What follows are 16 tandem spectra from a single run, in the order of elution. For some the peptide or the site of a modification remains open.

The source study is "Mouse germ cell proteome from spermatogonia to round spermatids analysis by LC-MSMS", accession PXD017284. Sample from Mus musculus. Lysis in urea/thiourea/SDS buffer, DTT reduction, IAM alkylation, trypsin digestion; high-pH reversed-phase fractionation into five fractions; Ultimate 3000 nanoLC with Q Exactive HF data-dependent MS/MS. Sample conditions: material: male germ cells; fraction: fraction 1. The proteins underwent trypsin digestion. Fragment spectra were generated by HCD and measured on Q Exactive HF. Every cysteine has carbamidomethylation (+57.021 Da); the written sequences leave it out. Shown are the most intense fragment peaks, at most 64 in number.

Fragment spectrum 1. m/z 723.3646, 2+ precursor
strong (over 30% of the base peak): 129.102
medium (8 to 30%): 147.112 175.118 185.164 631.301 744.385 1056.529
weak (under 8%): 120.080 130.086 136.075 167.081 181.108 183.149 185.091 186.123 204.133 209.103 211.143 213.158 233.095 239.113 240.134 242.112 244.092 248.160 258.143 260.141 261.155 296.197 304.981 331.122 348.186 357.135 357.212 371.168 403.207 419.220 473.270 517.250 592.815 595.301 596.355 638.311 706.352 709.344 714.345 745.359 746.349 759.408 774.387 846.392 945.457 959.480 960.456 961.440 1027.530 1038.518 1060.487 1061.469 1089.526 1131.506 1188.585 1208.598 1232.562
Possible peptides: {"EMKPLTNPDASGGK as its M+1 isotope": "high, 90%"}
Share of listed intensity explained: 57%
Bond coverage: 10 of 13
Organism: Mus musculus
Observed mass: 1444.715 Da (M+1 peak)
Stretches of unproven order: E1-M2, T6-N7, P8-D9
Marked peaks: y1 = 147.112 | y2 = 204.133 | y3 = 261.155 | y4 = 348.186 | y5 = 419.220 | y7 = 631.301 | y9 = 846.392 | y10 = 959.480 | y11 = 1056.529 | y12(2+) = 592.815 | y1-18 = 129.102 | y1-17 = 130.086 | y2-18 = 186.123 | y11-18 = 1038.518 | b3-18 = 371.168 | a2 = 233.095 | precursor-17(2+) = 714.345 | DASG internal = 331.122 | PLTNPD internal = 638.311

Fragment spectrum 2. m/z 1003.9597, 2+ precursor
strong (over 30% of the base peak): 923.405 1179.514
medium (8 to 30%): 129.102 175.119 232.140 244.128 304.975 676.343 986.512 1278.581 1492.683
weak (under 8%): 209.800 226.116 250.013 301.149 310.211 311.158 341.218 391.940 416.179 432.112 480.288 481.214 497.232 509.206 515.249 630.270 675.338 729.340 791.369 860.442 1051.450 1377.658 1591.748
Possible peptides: {"DGN(deam)KVDVVGATQGQAGSCSR": "high, 85%", "something unlisted": "very low, 15%"}
Share of listed intensity explained: 34%
Bond coverage: 8 of 19
Organism: Mus musculus
Observed mass: 2005.905 Da
Stretches of unproven order: D1-K4, G9-A10, T11-G16, S17-S19
Marked peaks: y1 = 175.119 | y4 = 509.206 | y10 = 1051.450 | y12 = 1179.514 | y13 = 1278.581 | y14 = 1377.658 | y15 = 1492.683 | y16 = 1591.748 | b4 = 416.179 | b5 = 515.249 | b6 = 630.270 | b7 = 729.340 | b5-18 = 497.232 | GN(deam)K internal = 301.149

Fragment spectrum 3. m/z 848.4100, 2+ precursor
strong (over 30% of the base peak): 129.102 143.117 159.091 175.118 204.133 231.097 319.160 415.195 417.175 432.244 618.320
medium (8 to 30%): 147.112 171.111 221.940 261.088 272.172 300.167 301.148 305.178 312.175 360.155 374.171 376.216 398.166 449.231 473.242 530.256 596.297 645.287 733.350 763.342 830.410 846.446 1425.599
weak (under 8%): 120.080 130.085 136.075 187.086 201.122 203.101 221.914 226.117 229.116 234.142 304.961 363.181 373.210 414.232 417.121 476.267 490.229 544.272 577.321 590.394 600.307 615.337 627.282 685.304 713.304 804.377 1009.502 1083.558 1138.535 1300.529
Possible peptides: {"AVVGDDEYLHFHHR as its M+1 isotope": "high, 90%"}
Share of listed intensity explained: 21%
Bond coverage: 11 of 13
Organism: Mus musculus
Observed mass: 1694.805 Da (M+1 peak)
Stretches of unproven order: A1-V2, G4-D5
Marked peaks: y1 = 175.118 | y2 = 312.175 | y3 = 449.231 | y4 = 596.297 | y5 = 733.350 | y6 = 846.446 | y7 = 1009.502 | y8 = 1138.535 | y9(2+) = 627.282 | y11 = 1425.599 | y11(2+) = 713.304 | b2 = 171.111 | a2 = 143.117 | immonium F = 120.080 | immonium Y = 136.075

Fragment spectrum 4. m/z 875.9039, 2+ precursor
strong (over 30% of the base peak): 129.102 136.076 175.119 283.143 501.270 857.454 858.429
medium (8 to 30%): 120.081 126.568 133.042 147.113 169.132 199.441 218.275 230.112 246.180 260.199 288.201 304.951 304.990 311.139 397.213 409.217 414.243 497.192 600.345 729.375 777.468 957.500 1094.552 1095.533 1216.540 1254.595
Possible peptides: {"YFANCHVEEVSPAAR as its M+1 isotope": "very high, 98%"}
Share of listed intensity explained: 58%
Bond coverage: 10 of 14
Organism: Mus musculus
Observed mass: 1749.793 Da (M+1 peak)
Stretches of unproven order: Y1-F2, A3-N4, P12-A14
Marked peaks: y1 = 175.119 | y4 = 414.243 | y5 = 501.270 | y6 = 600.345 | y7 = 729.375 | y8 = 858.429 | y9 = 957.500 | y10 = 1094.552 | y11 = 1254.595 | b2 = 311.139 | y4-17 = 397.213 | a2 = 283.143 | immonium F = 120.081 | immonium C(cam) = 133.042 | immonium Y = 136.076

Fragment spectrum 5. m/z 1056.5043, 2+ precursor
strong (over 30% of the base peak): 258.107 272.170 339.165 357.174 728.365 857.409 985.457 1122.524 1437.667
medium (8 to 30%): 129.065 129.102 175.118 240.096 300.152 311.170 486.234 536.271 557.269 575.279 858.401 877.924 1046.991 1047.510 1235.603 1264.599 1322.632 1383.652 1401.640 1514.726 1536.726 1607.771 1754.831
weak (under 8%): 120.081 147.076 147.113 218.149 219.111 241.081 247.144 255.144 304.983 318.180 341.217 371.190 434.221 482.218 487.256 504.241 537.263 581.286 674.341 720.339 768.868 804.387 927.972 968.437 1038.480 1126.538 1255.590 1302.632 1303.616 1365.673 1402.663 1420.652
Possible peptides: {"EQVFAVDSLHQEPGSSQPR as its M+1 isotope": "very high, 99%"}
Share of listed intensity explained: 79%
Bond coverage: 14 of 18
Organism: Mus musculus
Observed mass: 2110.994 Da (M+1 peak)
Stretches of unproven order: E1-Q2, P13-S15, S16-Q17
Marked peaks: y1 = 175.118 | y2 = 272.170 | y4 = 487.256 | y7 = 728.365 | y8 = 857.409 | y9 = 985.457 | y10 = 1122.524 | y11 = 1235.603 | y12 = 1322.632 | y13 = 1437.667 | y14 = 1536.726 | y14(2+) = 768.868 | y15 = 1607.771 | y15(2+) = 804.387 | y16 = 1754.831 | y16(2+) = 877.924 | b2 = 258.107 | b3 = 357.174 | b4 = 504.241 | b5 = 575.279 | b6 = 674.341 | b10 = 1126.538 | b12 = 1383.652 | y2-17 = 255.144 | y9-17 = 968.437 | y13-17 = 1420.652 | b2-18 = 240.096 | b2-17 = 241.081 | b3-18 = 339.165 | b4-18 = 486.234 | b5-18 = 557.269 | b8-18 = 858.401 | precursor-18(2+) = 1046.991 | FA internal = 219.111 | VF internal = 247.144 | VFA internal = 318.180 | immonium F = 120.081

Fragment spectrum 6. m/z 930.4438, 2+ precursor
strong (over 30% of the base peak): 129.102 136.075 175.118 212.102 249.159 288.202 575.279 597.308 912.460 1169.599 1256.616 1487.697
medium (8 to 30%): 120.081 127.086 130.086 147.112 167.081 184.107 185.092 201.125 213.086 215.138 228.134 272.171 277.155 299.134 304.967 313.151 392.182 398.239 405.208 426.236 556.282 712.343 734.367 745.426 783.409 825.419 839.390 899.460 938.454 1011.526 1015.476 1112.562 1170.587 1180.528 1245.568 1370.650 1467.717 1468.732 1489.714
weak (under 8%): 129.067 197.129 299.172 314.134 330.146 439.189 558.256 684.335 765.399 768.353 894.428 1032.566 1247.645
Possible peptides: {"LYDPNSGTVSLDGHDIR as its M+1 isotope": "very high, 99%"}
Share of listed intensity explained: 58%
Bond coverage: 13 of 16
Organism: Mus musculus
Observed mass: 1858.873 Da (M+1 peak)
Stretches of unproven order: L1-Y2, G13-D15
Marked peaks: y1 = 175.118 | y2 = 288.202 | y5 = 597.308 | y6 = 712.343 | y7 = 825.419 | y8 = 912.460 | y9 = 1011.526 | y10 = 1112.562 | y11 = 1169.599 | y12 = 1256.616 | y13 = 1370.650 | y14 = 1467.717 | y14(2+) = 734.367 | b2 = 277.155 | b3 = 392.182 | y8-18 = 894.428 | b12-17 = 1245.568 | a2 = 249.159 | PN-28 internal = 184.107 | DP-28 internal = 185.092 | TV internal = 201.125 | PN internal = 212.102 | DP internal = 213.086 | PNS internal = 299.134 | immonium Y = 136.075 | y14 13C = 1468.732

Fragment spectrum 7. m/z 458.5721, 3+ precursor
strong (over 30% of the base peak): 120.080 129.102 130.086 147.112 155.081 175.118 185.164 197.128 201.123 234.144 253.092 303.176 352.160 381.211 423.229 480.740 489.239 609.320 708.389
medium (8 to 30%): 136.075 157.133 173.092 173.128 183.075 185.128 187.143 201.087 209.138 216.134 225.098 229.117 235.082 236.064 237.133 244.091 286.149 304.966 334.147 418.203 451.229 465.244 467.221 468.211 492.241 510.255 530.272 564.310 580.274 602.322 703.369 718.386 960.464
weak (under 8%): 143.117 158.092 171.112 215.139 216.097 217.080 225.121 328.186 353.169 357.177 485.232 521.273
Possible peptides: {"EALVDHVVEFSK as its M+1 isotope": "very high, 99%"}
Share of listed intensity explained: 47%
Bond coverage: 10 of 11
Organism: Mus musculus
Observed mass: 1372.694 Da (M+1 peak)
Stretches of unproven order: E1-A2
Marked peaks: y1 = 147.112 | y2 = 234.144 | y3 = 381.211 | y4 = 510.255 | y5 = 609.320 | y6 = 708.389 | y7(2+) = 423.229 | y8 = 960.464 | y8(2+) = 480.740 | y9(2+) = 530.272 | b2 = 201.087 | y1-18 = 129.102 | y1-17 = 130.086 | y2-18 = 216.134 | y4-18 = 492.241 | y9-18(2+) = 521.273 | b2-18 = 183.075 | a2 = 173.092 | LVD internal = 328.186 | VDH internal = 352.160 | VDHV internal = 451.229 | LVDH internal = 465.244 | immonium F = 120.080

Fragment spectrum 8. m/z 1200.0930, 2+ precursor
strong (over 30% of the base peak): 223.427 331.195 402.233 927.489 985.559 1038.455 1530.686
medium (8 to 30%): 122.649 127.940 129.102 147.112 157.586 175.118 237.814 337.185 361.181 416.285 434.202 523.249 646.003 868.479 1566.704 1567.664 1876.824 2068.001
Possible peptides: {"RVGETEAALPDDFEPQGALAPSK as its M+1 isotope": "low, 60%", "something unlisted": "low, 40%"}
Observed mass: 2398.171 Da (M+1 peak)
Marked peaks: y1 = 147.112 | y3 = 331.195 | y4 = 402.233 | y9 = 868.479 | b9 = 927.489 | b14 = 1530.686 | b20 = 2068.001 | y1-18 = 129.102

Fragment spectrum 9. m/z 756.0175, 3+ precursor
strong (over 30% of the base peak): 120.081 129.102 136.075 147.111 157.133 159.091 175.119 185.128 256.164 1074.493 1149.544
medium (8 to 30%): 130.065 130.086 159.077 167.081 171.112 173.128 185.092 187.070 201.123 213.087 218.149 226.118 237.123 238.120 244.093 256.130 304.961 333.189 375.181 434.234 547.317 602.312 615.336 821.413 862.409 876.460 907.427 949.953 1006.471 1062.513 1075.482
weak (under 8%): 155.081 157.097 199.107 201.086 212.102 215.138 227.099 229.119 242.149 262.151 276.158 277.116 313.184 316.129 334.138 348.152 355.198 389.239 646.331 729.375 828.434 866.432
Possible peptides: {"EGFEAPMPSAVSGENSQLTASR as its M+1 isotope": "very high, 99%"}
Share of listed intensity explained: 27%
Bond coverage: 10 of 21
Organism: Mus musculus
Observed mass: 2265.031 Da (M+1 peak)
Stretches of unproven order: E1-G2, E4-V11, G13-E14, N15-Q17
Marked peaks: y1 = 175.119 | y2 = 262.151 | y3 = 333.189 | y4 = 434.234 | y5 = 547.317 | y8 = 876.460 | y10 = 1062.513 | y11 = 1149.544 | b2 = 187.070 | b3 = 334.138 | b3-18 = 316.129 | a2 = 159.077 | PSA-18 internal = 238.120 | PSA internal = 256.130 | FEA internal = 348.152 | PSAV internal = 355.198 | immonium F = 120.081

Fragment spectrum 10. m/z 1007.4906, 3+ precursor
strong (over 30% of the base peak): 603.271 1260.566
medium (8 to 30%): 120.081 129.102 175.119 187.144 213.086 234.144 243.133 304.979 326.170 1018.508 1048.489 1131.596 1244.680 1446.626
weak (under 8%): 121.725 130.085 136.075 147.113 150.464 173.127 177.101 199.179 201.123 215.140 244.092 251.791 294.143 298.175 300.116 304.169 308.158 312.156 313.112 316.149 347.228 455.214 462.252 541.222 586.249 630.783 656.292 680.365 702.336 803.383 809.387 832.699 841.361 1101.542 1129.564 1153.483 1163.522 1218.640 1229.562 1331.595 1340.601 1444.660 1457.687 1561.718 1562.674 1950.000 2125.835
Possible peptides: {"KVFIEETGNLIETVDAPDSSATVPESDR as its M+1 isotope": "high, 90%"}
Share of listed intensity explained: 62%
Bond coverage: 12 of 27
Organism: Mus musculus
Observed mass: 3019.450 Da (M+1 peak)
Stretches of unproven order: K1-N9, E12-V14, S19-A21, P24-D27
Marked peaks: y1 = 175.119 | y5 = 603.271 | y6 = 702.336 | y7 = 803.383 | y10 = 1048.489 | y11 = 1163.522 | y12 = 1260.566 | y12(2+) = 630.783 | y13 = 1331.595 | y14 = 1446.626 | b9 = 1018.508 | b10 = 1131.596 | b11 = 1244.680 | y5-17 = 586.249 | TV-28 internal = 173.127 | TV internal = 201.123 | PD internal = 213.086 | IE-28 internal = 215.140 | IE internal = 243.133 | TVP internal = 298.175 | PDS internal = 300.116 | VPE-18 internal = 308.158 | TVD internal = 316.149 | VPE internal = 326.170 | immonium F = 120.081

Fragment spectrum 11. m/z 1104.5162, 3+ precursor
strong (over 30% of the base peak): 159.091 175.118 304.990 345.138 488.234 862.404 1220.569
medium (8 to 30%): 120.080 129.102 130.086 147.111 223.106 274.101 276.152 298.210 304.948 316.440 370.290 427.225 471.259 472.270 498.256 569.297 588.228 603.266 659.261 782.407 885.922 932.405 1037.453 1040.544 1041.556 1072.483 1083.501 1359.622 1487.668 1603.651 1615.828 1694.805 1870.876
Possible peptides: {"GSEAIGAHNVFHPLTYEGGVDLNSIEDPDEK as its M+1 isotope": "high, 90%"}
Share of listed intensity explained: 46%
Bond coverage: 11 of 30
Observed mass: 3310.527 Da (M+1 peak)
Stretches of unproven order: G1-E3, I5-F11, P13-Y16, G18-N23, S24-E26, P28-D29
Marked peaks: y1 = 147.111 | y2 = 276.152 | y4 = 488.234 | y5 = 603.266 | y8 = 932.405 | y14 = 1487.668 | b3 = 274.101 | b4 = 345.138 | b11 = 1083.501 | b12 = 1220.569 | b16 = 1694.805 | y1-18 = 129.102 | y1-17 = 130.086 | y19-17(2+) = 1037.453 | immonium F = 120.080

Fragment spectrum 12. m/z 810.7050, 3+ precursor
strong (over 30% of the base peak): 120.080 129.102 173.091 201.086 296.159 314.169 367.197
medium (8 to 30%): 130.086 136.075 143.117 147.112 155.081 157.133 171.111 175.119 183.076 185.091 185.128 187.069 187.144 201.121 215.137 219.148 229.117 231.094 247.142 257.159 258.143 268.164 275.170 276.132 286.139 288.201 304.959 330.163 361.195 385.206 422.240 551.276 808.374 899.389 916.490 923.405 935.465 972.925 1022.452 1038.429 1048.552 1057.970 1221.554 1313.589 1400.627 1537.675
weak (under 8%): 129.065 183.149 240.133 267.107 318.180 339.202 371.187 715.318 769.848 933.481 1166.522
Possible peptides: {"EAIAVFMEHSFKDDEQEFQK as its M+2 isotope": "very high, 99%"}
Share of listed intensity explained: 71%
Bond coverage: 16 of 19
Organism: Mus musculus
Observed mass: 2429.093 Da (M+2 peak)
Stretches of unproven order: E1-A2, M7-E8, E15-Q16
Marked peaks: y1 = 147.112 | y2 = 275.170 | y3 = 422.240 | y4 = 551.276 | y6 = 808.374 | y7 = 923.405 | y8 = 1038.429 | y9 = 1166.522 | y10 = 1313.589 | y11 = 1400.627 | y12 = 1537.675 | y14(2+) = 899.389 | y15(2+) = 972.925 | y16(2+) = 1022.452 | y17(2+) = 1057.970 | b2 = 201.086 | b3 = 314.169 | b4 = 385.206 | y1-18 = 129.102 | y1-17 = 130.086 | y2-18 = 257.159 | y2-17 = 258.143 | b2-18 = 183.076 | b3-18 = 296.159 | b4-18 = 367.197 | a2 = 173.091 | AV-28 internal = 143.117 | AI-28 internal = 157.133 | AV internal = 171.111 | AI internal = 185.128 | VF-28 internal = 219.148 | VF internal = 247.142 | EH internal = 267.107 | FQ internal = 276.132 | AVF internal = 318.180 | immonium F = 120.080

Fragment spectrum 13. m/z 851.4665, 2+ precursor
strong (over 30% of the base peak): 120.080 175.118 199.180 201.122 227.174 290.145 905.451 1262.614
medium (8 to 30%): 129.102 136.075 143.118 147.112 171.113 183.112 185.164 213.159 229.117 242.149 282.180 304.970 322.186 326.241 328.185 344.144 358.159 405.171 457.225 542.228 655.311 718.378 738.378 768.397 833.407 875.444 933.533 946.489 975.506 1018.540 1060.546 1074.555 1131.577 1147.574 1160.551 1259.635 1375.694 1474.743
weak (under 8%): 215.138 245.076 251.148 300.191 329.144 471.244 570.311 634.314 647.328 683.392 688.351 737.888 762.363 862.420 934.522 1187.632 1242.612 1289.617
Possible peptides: {"LIVLDEIHLLHDDR as its M+1 isotope": "very high, 99%"}
Share of listed intensity explained: 59%
Bond coverage: 12 of 13
Organism: Mus musculus
Observed mass: 1700.918 Da (M+1 peak)
Stretches of unproven order: none
Marked peaks: y1 = 175.118 | y2 = 290.145 | y3 = 405.171 | y4 = 542.228 | y5 = 655.311 | y6 = 768.397 | y7 = 905.451 | y8 = 1018.540 | y9 = 1147.574 | y10 = 1262.614 | y11 = 1375.694 | y11(2+) = 688.351 | y12 = 1474.743 | y12(2+) = 737.888 | b2 = 227.174 | b3 = 326.241 | b6 = 683.392 | b8 = 933.533 | a2 = 199.180 | IV-28 internal = 185.164 | LD-28 internal = 201.122 | IV internal = 213.159 | LD internal = 229.117 | DE internal = 245.076 | IH internal = 251.148 | VLD internal = 328.185 | LDE internal = 358.159 | VLDE internal = 457.225 | LDEI internal = 471.244

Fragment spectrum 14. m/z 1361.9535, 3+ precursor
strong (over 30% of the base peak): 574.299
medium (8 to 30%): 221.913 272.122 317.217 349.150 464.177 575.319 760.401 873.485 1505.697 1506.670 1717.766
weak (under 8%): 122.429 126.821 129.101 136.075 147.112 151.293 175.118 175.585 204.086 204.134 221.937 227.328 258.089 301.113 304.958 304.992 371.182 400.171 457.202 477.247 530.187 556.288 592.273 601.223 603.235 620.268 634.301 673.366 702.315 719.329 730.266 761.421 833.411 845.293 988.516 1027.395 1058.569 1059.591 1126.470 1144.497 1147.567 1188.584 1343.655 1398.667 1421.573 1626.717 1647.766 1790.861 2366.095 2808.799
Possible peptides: {"YGQDGVVILQSSQDRDTMDTGVPDGMEAEDLSVPCLGK as its M+1 isotope": "high, 90%"}
Share of listed intensity explained: 63%
Bond coverage: 16 of 37
Observed mass: 4082.839 Da (M+1 peak)
Stretches of unproven order: Y1-Q3, G5-V6, I8-V22, P23-D24, G25-E27, A28-E29
Marked peaks: y1 = 147.112 | y2 = 204.134 | y3 = 317.217 | y4 = 477.247 | y5 = 574.299 | y6 = 673.366 | y7 = 760.401 | y8 = 873.485 | y9 = 988.516 | y11 = 1188.584 | y14 = 1505.697 | y16 = 1717.766 | b3 = 349.150 | b4 = 464.177 | b6 = 620.268 | b7 = 719.329 | b22 = 2366.095 | y1-18 = 129.101 | b6-17 = 603.235 | b7-17 = 702.315 | a6 = 592.273 | PC internal = 258.089 | DGV internal = 272.122 | GQD internal = 301.113 | PDGME internal = 530.187 | PDGMEA internal = 601.223 | immonium Y = 136.075

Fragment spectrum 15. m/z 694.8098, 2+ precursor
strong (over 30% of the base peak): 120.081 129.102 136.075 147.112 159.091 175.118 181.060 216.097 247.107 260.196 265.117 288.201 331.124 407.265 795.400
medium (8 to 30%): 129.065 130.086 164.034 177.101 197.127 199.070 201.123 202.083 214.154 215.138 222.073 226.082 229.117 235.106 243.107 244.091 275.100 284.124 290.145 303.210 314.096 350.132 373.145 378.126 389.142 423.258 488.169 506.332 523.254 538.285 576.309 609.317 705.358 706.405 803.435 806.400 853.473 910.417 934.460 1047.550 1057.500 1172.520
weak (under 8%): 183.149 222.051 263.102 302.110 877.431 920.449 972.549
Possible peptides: {"SQDFDWADYLK as its M+1 isotope": "very high, 99%"}
Share of listed intensity explained: 53%
Bond coverage: 8 of 10
Organism: Mus musculus
Observed mass: 1387.605 Da (M+1 peak)
Stretches of unproven order: S1-Q2, F4-D5
Marked peaks: y1 = 147.112 | y2 = 260.196 | y3 = 423.258 | y4 = 538.285 | y5 = 609.317 | y6 = 795.400 | y8 = 1057.500 | y9 = 1172.520 | b2 = 216.097 | b3 = 331.124 | y1-18 = 129.102 | y1-17 = 130.086 | b2-17 = 199.070 | b3-17 = 314.096 | DF-28 internal = 235.106 | QD internal = 244.091 | DF internal = 263.102 | DW internal = 302.110 | ADY internal = 350.132 | DFD internal = 378.126 | immonium F = 120.081 | immonium Y = 136.075 | immonium W = 159.091

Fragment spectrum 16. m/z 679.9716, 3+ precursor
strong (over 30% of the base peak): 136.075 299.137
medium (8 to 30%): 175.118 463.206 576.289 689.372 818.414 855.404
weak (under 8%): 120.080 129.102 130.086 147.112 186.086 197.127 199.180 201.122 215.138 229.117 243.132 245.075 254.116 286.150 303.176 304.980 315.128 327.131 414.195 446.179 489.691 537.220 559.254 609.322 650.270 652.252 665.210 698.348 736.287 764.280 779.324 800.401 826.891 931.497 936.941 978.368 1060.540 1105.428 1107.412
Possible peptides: {"YYGGAEVVDEIELLCQR with an aluminium ion in place of three protons (+23.958 Da); the site is not settled": "high, 90%"}
Organism: Mus musculus
Observed mass: 2036.893 Da
Marked peaks: y1 = 175.118 | y2 = 303.176 | y3 = 463.206 | y4 = 576.289 | y5 = 689.372 | y6 = 818.414 | y7 = 931.497 | y8 = 1060.540 | b2 = 327.131 | b6 = 665.210 | b7 = 764.280 | b9 = 978.368 | b10 = 1107.412 | y2-17 = 286.150 | y3-17 = 446.179 | y6-18 = 800.401 | a2 = 299.137 | a7 = 736.287 | GGA internal = 186.086 | EI-28 internal = 215.138 | EI internal = 243.132 | DE internal = 245.075 | immonium Y = 136.075